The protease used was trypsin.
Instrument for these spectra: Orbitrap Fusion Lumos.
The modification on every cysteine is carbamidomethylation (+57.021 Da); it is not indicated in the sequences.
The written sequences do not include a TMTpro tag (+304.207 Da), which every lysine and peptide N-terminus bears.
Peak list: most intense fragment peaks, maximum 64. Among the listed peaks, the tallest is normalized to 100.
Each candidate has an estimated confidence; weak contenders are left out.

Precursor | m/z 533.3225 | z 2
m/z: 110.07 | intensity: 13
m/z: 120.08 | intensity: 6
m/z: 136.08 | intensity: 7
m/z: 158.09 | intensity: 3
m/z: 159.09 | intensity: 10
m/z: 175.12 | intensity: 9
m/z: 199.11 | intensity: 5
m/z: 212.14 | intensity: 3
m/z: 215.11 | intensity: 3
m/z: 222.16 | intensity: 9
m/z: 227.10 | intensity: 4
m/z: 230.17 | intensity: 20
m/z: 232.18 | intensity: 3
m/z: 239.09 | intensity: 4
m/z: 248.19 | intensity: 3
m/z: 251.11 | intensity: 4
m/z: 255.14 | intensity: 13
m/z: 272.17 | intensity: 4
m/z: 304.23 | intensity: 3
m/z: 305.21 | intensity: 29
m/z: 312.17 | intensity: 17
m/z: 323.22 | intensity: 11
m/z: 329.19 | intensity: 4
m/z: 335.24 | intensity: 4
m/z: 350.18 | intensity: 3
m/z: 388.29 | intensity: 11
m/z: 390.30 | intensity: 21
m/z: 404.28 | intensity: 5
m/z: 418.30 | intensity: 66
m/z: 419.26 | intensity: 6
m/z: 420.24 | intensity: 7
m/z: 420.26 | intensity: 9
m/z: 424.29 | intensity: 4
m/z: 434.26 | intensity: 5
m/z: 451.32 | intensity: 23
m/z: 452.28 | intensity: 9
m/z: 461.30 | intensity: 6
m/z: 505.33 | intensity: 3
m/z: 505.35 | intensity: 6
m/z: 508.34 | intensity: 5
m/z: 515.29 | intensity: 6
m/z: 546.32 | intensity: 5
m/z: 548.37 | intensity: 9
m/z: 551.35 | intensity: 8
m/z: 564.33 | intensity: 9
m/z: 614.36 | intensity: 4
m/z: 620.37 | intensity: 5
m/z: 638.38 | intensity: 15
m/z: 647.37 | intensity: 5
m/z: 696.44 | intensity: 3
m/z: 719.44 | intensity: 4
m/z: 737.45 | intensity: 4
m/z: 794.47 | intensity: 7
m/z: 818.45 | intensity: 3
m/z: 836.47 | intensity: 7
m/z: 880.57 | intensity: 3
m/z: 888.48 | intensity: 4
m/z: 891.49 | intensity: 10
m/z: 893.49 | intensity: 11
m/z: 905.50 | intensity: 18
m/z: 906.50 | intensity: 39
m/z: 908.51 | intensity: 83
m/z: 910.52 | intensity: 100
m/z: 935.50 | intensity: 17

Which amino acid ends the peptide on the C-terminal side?
The residue is arginine (R).

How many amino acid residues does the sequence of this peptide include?
7 amino acid residues.

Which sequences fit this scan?
FVSVGPR
ID confidence: very high, 99%

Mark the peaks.
305.21 = intact tag, 312.17 = y3-17, 638.38 = b3, 255.14 = y2-17, 452.28 = b1, 175.12 = y1, 551.35 = b2, 794.47 = b5, 120.08 = immonium F, 515.29 = y5, 620.37 = b3-18, 272.17 = y2, 329.19 = y3, 737.45 = b4, 719.44 = b4-18, 424.29 = a1, 614.36 = y6, 158.09 = y1-17

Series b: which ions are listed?
b1, b2, b3, b4 and b5.

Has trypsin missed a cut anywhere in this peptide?
No missed sites.